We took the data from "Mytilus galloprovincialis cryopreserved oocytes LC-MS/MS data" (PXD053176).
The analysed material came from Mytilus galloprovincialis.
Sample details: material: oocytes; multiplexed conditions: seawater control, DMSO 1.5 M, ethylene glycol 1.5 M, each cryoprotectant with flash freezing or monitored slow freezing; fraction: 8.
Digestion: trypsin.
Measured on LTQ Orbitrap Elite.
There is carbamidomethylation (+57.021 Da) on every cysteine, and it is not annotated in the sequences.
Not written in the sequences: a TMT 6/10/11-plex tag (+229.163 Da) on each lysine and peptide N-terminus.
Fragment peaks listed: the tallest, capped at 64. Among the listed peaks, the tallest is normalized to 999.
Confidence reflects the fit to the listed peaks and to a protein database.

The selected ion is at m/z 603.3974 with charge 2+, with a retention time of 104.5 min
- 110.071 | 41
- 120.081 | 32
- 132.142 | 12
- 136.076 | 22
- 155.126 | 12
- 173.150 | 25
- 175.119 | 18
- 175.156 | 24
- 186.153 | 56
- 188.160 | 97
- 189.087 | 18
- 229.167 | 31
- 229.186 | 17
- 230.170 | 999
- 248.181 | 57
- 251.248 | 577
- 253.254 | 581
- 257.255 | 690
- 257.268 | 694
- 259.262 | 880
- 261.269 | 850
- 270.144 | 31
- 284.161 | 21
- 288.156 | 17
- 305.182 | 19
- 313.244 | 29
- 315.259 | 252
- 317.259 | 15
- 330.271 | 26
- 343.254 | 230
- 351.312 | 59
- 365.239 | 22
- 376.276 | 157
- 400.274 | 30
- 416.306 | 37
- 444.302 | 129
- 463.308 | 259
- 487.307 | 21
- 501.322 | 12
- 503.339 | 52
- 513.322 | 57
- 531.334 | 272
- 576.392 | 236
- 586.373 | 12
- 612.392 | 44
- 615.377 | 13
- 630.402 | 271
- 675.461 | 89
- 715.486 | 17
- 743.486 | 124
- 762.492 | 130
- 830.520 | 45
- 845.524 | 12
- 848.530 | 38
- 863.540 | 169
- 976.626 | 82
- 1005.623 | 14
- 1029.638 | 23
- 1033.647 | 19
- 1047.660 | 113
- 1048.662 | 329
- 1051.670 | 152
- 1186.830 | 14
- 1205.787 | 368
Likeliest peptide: LTSVLSK
Confidence: 0.50
Alternatives: LTSVISK, probability 0.50
Measured neutral mass: 1204.780 Da
Peak labels under the best match: 376.276 y1, 463.308 y2, 576.392 y3, 675.461 y4, 762.492 y5, 863.540 y6, 343.254 b1, 444.302 b2, 531.334 b3, 630.402 b4, 743.486 b5, 830.520 b6, 845.524 y6-H2O, 513.322 b3-H2O, 612.392 b4-H2O, 315.259 a1, 416.306 a2, 503.339 a3, 1205.787 parent, 270.144 TSV-H2O internal, 288.156 TSV internal, 230.170 tag ion